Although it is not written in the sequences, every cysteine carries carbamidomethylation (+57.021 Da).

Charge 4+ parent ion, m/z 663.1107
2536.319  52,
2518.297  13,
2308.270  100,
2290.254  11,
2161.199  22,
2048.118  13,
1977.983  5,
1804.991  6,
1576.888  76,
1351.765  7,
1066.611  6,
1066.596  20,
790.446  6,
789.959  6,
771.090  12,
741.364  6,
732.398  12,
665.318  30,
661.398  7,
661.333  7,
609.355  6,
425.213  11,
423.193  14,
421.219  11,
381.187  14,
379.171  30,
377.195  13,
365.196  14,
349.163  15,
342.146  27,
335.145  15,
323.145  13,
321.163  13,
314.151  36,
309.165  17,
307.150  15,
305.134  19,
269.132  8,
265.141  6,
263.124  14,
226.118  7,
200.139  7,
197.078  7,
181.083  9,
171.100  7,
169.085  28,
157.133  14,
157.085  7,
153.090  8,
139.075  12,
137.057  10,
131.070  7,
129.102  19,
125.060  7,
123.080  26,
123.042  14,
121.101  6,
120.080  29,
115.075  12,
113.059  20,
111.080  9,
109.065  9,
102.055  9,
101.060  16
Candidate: unidentified
Observed mass: 2648.414 Da

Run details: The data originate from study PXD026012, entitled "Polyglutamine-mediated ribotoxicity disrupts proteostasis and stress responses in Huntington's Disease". The study's record names Homo sapiens and Mus musculus. The study asks how polyglutamine-expanded huntingtin disrupts translation, leading to ribosome pausing, collisions and eIF5A depletion in Huntington's disease models. Proteomics was done on isolated polysomes, including RNase-digested polysomes, and on detergent-resistant aggregate fractions from HD mouse brain and cultured cells. Recorded for this sample: method: HCD, Orbitrap MS/MS peak list (MaxQuant). Digestion protease: trypsin. Fragment peaks have been charge-reduced to 1+ wherever their charge could be determined.